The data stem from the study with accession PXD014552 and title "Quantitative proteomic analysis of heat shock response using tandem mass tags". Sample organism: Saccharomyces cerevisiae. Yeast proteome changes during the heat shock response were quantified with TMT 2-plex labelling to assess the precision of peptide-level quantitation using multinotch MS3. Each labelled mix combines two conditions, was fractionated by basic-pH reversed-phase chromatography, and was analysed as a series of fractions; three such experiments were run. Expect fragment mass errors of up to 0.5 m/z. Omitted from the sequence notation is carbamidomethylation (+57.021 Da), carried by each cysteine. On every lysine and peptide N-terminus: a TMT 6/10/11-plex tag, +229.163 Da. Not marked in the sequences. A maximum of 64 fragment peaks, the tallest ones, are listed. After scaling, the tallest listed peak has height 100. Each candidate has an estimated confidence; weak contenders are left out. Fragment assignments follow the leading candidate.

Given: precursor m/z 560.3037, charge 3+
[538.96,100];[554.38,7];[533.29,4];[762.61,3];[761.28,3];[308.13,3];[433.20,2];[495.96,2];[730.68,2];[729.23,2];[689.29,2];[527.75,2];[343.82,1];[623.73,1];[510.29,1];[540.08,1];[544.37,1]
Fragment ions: -
Candidate: none found